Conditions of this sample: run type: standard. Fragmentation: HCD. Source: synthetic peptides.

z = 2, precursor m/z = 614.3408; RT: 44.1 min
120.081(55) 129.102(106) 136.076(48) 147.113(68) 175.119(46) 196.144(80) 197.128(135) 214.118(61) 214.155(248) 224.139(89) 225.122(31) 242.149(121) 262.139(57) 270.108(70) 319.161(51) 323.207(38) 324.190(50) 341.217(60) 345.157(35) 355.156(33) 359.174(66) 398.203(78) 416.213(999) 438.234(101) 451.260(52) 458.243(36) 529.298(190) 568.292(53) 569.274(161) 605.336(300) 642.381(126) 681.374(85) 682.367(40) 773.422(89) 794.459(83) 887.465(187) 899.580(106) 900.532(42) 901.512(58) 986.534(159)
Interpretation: QLVNMLLPGDK
Conf.: 0.99
Alternatives: none
Modifications: none | Formula: C54H94N14O16S | Explained intensity: 85% | Bond coverage: 9 of 10
Fragment annotation: 129.10 (y1-H2O), 147.11 (y1), 214.12 (internal VN), 214.16 (a2), 224.14 (b2-H2O), 225.12 (b2-NH3), 242.15 (b2), 262.14 (y2), 270.11 (internal PGD), 319.16 (y3), 323.21 (b3-H2O), 324.19 (b3-NH3), 341.22 (b3), 345.16 (internal VNM), 359.17 (internal NML), 398.20 (y4-H2O), 416.21 (y4), 438.23 (b4-NH3), 458.24 (internal LVNM), 529.30 (y5), 568.29 (b5-H2O), 569.27 (b5-NH3), 605.34 (p-H2O^2), 642.38 (y6), 681.37 (b6-H2O), 773.42 (y7), 794.46 (b7-H2O), 887.47 (y8), 986.53 (y9)